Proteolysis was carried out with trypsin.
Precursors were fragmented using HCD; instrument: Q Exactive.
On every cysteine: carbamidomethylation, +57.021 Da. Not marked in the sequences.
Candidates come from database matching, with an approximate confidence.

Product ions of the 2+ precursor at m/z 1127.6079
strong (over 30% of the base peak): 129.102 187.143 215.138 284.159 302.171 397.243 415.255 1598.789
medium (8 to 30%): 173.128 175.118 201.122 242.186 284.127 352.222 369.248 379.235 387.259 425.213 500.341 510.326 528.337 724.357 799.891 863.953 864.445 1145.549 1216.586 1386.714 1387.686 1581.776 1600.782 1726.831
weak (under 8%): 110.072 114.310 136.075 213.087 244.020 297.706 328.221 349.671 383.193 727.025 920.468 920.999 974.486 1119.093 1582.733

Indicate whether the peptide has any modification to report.
The answer is no.

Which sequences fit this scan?
TLSIIKPDAVAGNHIGEIYSR
Confidence: secure

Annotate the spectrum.
110.072 [H immonium]; 136.075 [Y immonium]; 173.128 [int. LS-CO]; 175.118 [y1]; 187.143 [a2]; 201.122 [int. LS]; 213.087 [int. PD]; 215.138 [b2]; 242.186 [int. IK]; 284.159 [b3-H2O]; 302.171 [b3]; 383.193 [int. PDAV]; 387.259 [a4]; 397.243 [b4-H2O]; 415.255 [b4]; 425.213 [y3]; 500.341 [a5]; 510.326 [b5-H2O]; 528.337 [b5]; 724.357 [y6]; 799.891 [y15^2]; 863.953 [y16^2]; 1119.093 [prec-NH3^2]; 1145.549 [y10]; 1216.586 [y11]; 1386.714 [y13]; 1581.776 [y15-NH3]; 1598.789 [y15]

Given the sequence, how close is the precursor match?
theoretical_mz=1127.6131; error=-4.6 ppm.

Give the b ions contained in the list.
b2, b3, b4 and b5.

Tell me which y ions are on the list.
y1, y3, y6, y10, y11, y13, y15 and y16.